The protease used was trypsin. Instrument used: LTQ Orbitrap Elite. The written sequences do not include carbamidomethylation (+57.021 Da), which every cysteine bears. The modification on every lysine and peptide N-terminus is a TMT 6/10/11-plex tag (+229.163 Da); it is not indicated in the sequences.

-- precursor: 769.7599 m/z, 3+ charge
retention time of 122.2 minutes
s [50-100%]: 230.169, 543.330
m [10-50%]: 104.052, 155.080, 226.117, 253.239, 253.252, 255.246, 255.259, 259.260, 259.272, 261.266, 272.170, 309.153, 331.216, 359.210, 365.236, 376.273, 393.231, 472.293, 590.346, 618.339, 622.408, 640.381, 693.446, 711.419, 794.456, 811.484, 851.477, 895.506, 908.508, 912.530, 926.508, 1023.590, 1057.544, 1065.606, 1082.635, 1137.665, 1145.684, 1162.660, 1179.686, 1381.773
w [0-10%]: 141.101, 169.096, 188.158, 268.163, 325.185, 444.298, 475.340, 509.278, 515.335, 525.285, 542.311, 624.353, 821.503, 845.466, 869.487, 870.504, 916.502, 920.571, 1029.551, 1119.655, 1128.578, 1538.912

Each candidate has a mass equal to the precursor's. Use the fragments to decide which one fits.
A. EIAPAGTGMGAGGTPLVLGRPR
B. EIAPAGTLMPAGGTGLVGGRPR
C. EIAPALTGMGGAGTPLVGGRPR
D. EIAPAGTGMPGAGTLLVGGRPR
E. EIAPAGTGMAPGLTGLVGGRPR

Candidate E.

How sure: 0.99
Peak identities: 104.052: imm. M, 141.101: internal AP-CO, 155.080: internal PG, 169.096: internal AP, 226.117: internal PAG, 230.169: cleaved tag, 268.163: internal PGL, 272.170: y2, 331.216: a1, 359.210: b1, 444.298: a2, 472.293: b2, 515.335: a3, 525.285: y5-NH3, 542.311: y5, 543.330: b3, 590.346: y12++, 624.353: y6-NH3, 640.381: b4, 711.419: b5, 794.456: y8-NH3, 811.484: y8, 851.477: b7-H2O, 869.487: b7, 895.506: y9-NH3, 912.530: y9, 926.508: b8, 1029.551: a9, 1057.544: b9, 1065.606: y11-NH3, 1082.635: y11, 1128.578: b10, 1162.660: y12-NH3, 1179.686: y12, 1381.773: y14